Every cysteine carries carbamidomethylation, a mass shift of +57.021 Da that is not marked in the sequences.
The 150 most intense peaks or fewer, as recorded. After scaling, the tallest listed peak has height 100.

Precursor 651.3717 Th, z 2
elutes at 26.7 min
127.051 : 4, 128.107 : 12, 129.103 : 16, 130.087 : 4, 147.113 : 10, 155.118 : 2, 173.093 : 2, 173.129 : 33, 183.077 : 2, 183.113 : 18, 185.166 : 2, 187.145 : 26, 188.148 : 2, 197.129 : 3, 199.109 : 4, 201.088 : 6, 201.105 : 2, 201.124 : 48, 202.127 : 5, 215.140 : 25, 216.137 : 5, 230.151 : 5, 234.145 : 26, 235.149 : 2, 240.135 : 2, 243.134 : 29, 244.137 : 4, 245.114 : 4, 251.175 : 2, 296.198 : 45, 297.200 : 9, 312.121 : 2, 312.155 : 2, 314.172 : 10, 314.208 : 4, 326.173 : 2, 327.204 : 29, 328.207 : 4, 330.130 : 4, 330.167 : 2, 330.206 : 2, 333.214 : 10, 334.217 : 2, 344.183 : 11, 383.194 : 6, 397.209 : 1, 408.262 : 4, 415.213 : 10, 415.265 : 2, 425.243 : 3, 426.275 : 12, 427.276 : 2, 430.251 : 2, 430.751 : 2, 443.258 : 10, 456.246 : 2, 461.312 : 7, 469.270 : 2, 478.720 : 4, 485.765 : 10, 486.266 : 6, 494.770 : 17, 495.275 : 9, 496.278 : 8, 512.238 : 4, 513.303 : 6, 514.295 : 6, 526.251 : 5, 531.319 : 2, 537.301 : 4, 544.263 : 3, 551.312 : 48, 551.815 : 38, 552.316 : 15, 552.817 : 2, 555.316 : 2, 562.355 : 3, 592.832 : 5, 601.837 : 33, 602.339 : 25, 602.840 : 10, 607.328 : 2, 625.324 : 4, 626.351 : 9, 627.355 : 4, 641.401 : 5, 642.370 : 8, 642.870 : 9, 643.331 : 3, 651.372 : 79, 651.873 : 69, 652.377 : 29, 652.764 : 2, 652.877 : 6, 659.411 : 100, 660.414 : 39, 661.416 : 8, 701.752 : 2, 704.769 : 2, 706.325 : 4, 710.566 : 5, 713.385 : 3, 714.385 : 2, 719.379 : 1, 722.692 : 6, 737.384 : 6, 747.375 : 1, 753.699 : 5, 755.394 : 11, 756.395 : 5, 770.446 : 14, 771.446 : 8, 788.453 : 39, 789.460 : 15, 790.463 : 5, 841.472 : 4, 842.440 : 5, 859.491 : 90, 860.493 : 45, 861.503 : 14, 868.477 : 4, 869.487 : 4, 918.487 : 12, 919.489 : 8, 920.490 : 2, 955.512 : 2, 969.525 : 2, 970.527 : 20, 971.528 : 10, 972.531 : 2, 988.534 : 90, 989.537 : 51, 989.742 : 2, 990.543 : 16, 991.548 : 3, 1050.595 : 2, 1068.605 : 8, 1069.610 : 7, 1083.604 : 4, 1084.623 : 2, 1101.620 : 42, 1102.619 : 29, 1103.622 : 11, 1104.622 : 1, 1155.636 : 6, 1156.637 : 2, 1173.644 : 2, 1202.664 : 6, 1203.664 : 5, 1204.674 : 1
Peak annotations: y1 at 147.113; y2 at 234.145; y3 at 333.214; y4 at 461.312; y5 at 562.355; y6 at 659.411; y6++ at 330.206; y7 at 788.453; y8 at 859.491; y8++ at 430.251; y9 at 988.534; y9++ at 494.770; y10 at 1101.620; y10++ at 551.312; y11 at 1202.664; y11++ at 601.837; b2 at 201.124; b3 at 314.208; b6 at 643.331; b9 at 969.525; b10 at 1068.605; b11 at 1155.636; y1-H2O at 129.103; y1-NH3 at 130.087; y2-H2O at 216.137; y6-H2O at 641.401; y7-H2O at 770.446; y8-H2O at 841.472; y9-H2O at 970.527; y9-H2O++ at 485.765; y10-H2O at 1083.604; y11-H2O++ at 592.832; b2-H2O at 183.113; b3-H2O at 296.198; b4-H2O at 425.243; b6-H2O at 625.324; b10-H2O at 1050.595; a2 at 173.129; prec-H2O++ at 642.370; prec++ at 651.372; internal EA-CO at 173.093; internal EA-H2O at 183.077; internal TI-CO at 187.145; internal TI-H2O at 197.129; internal PT at 199.109; internal EA at 201.088; internal TI at 215.140; internal TK at 230.151; internal IE at 243.134; internal EAE-H2O at 312.121; internal IEA at 314.172; internal TIE-H2O at 326.173; internal PTK at 327.204; internal EAE at 330.130; internal TIE at 344.183; internal PTKV at 426.275; internal EPTK at 456.246; internal PTKVS at 513.303; internal TI-CO isotope at 188.148; b2 isotope at 202.127; y2 isotope at 235.149; internal IE isotope at 244.137; b3-H2O isotope at 297.200; internal PTK isotope at 328.207; y3 isotope at 334.217; internal PTKV isotope at 427.276; y8++ isotope at 430.751; y9-H2O++ isotope at 486.266; y9++ isotope at 495.275; y10++ isotope at 551.815; y10++ 2nd isotope at 552.316; y10++ 3rd isotope at 552.817; y11++ isotope at 602.339; y11++ 2nd isotope at 602.840; prec-H2O++ isotope at 642.870; prec++ isotope at 651.873; prec++ 2nd isotope at 652.377; prec++ 3rd isotope at 652.877; y6 isotope at 660.414; y6 2nd isotope at 661.416; y7-H2O isotope at 771.446; y7 isotope at 789.460; y7 2nd isotope at 790.463; y8 isotope at 860.493; y8 2nd isotope at 861.503; y9-H2O isotope at 971.528; y9-H2O 2nd isotope at 972.531; y9 isotope at 989.537; y9 2nd isotope at 990.543; y9 3rd isotope at 991.548; b10 isotope at 1069.610; y10 isotope at 1102.619; y10 2nd isotope at 1103.622; y10 3rd isotope at 1104.622; b11 isotope at 1156.637; y11 isotope at 1203.664; y11 2nd isotope at 1204.674
ID: VTIEAEPTKVSK (0.99)
Mods: none
Monoisotopic mass: 1300.7238 Da
Intensity explained: 88%
Measured neutral mass: 1300.729 Da

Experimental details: Sample source (organism): Homo sapiens. Peptides were fragmented with HCD.